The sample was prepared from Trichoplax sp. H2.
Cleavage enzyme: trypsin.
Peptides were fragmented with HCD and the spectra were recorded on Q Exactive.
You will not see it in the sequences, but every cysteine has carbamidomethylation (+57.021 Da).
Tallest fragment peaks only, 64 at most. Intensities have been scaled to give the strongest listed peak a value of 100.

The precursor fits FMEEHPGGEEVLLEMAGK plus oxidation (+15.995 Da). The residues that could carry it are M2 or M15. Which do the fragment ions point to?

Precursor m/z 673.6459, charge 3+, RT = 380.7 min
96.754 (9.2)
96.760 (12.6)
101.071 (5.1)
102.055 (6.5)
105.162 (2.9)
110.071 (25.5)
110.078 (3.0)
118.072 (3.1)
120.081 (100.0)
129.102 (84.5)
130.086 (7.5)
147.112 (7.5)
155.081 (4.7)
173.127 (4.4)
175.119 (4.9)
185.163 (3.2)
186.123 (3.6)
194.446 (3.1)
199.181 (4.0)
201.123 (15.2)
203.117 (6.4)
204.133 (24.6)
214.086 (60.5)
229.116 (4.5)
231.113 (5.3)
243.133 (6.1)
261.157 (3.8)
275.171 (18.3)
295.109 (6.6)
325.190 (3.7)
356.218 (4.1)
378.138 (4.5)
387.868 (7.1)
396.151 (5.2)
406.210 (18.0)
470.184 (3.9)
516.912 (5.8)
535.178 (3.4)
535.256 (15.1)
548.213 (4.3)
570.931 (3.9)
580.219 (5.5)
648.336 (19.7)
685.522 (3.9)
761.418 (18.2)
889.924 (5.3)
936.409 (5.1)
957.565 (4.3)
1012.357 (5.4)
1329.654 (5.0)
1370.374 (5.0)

The modified residue is M2: FM[+15.9949]EEHPGGEEVLLEMAGK. The observation of y4 at 406.210, y6 at 648.336 and y7 at 761.418 is consistent with M2 and inconsistent with M15.

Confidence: 0.99
What each peak is: 102.055 immonium E; 110.071 immonium H; 120.081 immonium F; 129.102 y1-H2O; 130.086 y1-NH3; 147.112 y1; 155.081 internal-PG; 186.123 y2-H2O; 201.123 internal-EV-CO; 204.133 y2; 229.116 internal-EV; 231.113 b2-CH4SO; 243.133 internal-LE; 275.171 y3; 295.109 b2; 356.218 internal-LLE; 378.138 internal-EEH-H2O; 396.151 internal-EEH; 406.210 y4; 470.184 internal-PGGEE; 535.178 b4-H2O; 535.256 y5; 580.219 b10++; 648.336 y6; 761.418 y7; 1329.654 y13